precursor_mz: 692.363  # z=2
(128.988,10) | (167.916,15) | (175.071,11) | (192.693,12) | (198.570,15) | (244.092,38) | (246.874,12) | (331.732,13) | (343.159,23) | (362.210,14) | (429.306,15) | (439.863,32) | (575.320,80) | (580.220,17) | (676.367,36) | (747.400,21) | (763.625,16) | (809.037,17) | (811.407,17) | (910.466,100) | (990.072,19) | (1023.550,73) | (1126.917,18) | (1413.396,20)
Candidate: SSSVLYATPLSMK (confident, 99%)
Mods: none; Chemical formula: C61H102N14O20S; Monoisotopic mass: 1382.7116 Da; Cleavages seen: 6 of 12; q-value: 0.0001; Residues whose order the peaks leave open: S3-V4, P9-K13
Annotation: 575.320 -> y5; 676.367 -> y6; 747.400 -> y7; 910.466 -> y8; 1023.550 -> y9; 175.071 -> b2; 244.092 -> b3-18; 343.159 -> b4-18

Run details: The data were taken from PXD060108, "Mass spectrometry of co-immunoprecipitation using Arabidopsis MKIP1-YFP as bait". Sample from Arabidopsis thaliana. Enzyme used for proteolysis: trypsin. The mass spectrometer used for acquisition was Q Exactive. Fragments with a clear isotope pattern were recalculated as singly charged ions.